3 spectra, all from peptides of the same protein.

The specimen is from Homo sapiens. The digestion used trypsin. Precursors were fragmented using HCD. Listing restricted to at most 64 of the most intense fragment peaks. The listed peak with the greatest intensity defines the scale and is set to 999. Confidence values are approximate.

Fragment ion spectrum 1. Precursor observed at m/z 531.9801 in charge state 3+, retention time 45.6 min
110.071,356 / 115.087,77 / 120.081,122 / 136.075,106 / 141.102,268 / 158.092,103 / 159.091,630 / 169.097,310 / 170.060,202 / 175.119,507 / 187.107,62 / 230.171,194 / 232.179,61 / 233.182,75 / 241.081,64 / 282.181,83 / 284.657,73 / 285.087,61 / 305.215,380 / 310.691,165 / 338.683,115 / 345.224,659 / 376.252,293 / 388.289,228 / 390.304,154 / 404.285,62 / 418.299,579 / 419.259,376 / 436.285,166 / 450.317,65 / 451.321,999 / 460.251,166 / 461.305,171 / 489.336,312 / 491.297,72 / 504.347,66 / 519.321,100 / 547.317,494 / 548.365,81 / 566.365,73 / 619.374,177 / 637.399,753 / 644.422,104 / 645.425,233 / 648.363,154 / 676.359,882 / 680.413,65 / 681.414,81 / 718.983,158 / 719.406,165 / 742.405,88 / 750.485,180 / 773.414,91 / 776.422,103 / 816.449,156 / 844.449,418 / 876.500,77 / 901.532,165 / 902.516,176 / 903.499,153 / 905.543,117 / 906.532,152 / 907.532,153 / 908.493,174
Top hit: [TMTpro]-NQEPALWK[TMTpro]
Confidence: confident
Peak annotations:
ion	m/z
immonium W	159.091
int(PAL)	282.181
whole tag	305.215
y2-NH3++	310.691
b1	419.259
y1	451.321
a2	519.321
b2	547.317
y2	637.399
a3	648.363
b3	676.359
y3	750.485
b4	773.414
a5	816.449
b5	844.449

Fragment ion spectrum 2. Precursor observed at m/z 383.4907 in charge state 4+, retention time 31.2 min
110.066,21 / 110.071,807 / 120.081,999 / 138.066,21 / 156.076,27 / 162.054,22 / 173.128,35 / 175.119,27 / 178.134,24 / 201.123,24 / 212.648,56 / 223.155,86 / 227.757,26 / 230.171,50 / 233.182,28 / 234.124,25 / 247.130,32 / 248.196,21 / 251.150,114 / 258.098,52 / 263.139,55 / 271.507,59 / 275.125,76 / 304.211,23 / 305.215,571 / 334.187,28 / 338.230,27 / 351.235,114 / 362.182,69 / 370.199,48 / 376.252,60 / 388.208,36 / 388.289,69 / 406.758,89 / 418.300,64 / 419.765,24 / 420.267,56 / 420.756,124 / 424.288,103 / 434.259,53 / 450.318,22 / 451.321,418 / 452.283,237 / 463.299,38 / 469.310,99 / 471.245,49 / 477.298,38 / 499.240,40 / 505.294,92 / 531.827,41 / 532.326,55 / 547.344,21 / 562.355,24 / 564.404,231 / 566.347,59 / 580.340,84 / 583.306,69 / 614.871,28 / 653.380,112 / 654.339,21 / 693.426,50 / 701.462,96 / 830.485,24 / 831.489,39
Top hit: [TMTpro]-FQLHHLK[TMTpro]
Confidence: confident
Peak annotations:
ion	m/z
immonium H	110.071
immonium F	120.081
int(LH-CO)	223.155
int(HH-CO)	247.130
int(LH)	251.150
int(HH)	275.125
whole tag	305.215
y3++	351.235
int(LHH)	388.208
y4++	419.765
a1	424.288
y1	451.321
b1	452.283
y6-NH3++	531.827
y2	564.404
b2	580.340
b3	693.426
y3	701.462
b4	830.485

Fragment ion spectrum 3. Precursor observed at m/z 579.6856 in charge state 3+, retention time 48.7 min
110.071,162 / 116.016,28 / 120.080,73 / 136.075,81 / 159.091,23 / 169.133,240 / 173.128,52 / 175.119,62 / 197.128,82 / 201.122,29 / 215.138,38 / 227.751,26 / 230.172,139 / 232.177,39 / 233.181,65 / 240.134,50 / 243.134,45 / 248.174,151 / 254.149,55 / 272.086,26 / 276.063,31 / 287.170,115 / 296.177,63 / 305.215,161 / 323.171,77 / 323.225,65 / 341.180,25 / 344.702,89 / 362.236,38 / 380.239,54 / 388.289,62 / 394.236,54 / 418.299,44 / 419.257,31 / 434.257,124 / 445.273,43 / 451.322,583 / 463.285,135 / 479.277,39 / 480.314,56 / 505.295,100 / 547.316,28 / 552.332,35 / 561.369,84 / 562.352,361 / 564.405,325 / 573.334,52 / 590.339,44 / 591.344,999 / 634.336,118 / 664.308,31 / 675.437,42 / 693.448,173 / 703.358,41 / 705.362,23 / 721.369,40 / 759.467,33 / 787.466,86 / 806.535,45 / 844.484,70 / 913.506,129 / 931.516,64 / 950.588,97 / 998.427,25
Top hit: [TMTpro]-GTQPVGSLELK[TMTpro]
Confidence: confident
Peak annotations:
ion	m/z
int(PV-CO)	169.133
int(SL-CO)	173.128
int(PV)	197.128
int(SL)	201.122
int(LE-CO)	215.138
int(LE)	243.134
int(PVG)	254.149
whole tag	305.215
int(PVGS)	341.180
b1	362.236
b2-H2O	445.273
y1	451.322
b2	463.285
y2	564.405
b3-H2O	573.334
b3	591.344
y3-H2O	675.437
y3	693.448
a5	759.467
b5	787.466
y4	806.535
b6	844.484
b7-H2O	913.506
b7	931.516
y6	950.588

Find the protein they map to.
Transcription termination factor 2 (TTF2, Q9UNY4).

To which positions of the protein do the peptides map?
NQEPALWK (132-139), GTQPVGSLELK (499-509), FQLHHLK (840-846).

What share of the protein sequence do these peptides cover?
26 of 1162 residues, which is 2%.